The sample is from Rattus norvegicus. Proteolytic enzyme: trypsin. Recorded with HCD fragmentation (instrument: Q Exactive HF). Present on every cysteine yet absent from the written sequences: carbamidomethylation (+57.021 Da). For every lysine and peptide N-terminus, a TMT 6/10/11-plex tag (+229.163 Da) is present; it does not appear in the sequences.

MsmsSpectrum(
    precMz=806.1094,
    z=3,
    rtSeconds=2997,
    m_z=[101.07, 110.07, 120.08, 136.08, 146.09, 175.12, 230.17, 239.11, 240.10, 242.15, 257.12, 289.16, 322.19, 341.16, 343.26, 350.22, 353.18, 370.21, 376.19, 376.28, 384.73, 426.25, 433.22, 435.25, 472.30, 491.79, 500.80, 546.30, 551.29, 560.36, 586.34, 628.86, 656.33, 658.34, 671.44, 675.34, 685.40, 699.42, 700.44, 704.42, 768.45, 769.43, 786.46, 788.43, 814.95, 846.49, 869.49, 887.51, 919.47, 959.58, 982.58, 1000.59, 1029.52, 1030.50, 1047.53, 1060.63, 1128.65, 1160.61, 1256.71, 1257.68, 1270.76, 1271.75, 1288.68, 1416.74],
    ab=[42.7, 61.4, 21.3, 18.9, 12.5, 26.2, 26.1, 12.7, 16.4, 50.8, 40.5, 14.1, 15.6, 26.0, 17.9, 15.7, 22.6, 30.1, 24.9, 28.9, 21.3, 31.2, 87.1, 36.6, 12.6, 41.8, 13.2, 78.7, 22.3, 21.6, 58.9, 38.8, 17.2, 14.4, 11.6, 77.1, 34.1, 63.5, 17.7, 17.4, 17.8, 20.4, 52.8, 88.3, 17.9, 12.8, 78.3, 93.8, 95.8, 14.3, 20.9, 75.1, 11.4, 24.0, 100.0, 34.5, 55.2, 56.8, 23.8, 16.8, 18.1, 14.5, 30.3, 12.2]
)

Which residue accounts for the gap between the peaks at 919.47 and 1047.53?
gap=128.06; residue=glutamine (Q); residue mass=128.06

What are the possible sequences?
IENISTLQQLQMLELGSNR
Certainty: almost certain, 99%

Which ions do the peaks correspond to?
1047.53: y_9
919.47: y_8
887.51: b_6
788.43: y_7
433.22: y_4
546.30: y_5
869.49: b_6-H2O
675.34: y_6
1000.59: b_7
699.42: b_4
586.34: b_3
1160.61: y_10
1128.65: b_8
786.46: b_5
242.15: internal LQ
101.07: imm. Q
257.12: internal QQ
1288.68: y_11
370.21: internal LQQ
175.12: y_1
230.17: cleaved tag
376.19: y_3
1030.50: y_9-NH3
1256.71: b_9
982.58: b_7-H2O
769.43: b_5-NH3
343.26: b_1
768.45: b_5-H2O
289.16: y_2
472.30: b_2
1029.52: y_9-H2O

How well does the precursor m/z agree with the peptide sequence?
Expected m/z 806.1071; deviation +2.9 ppm.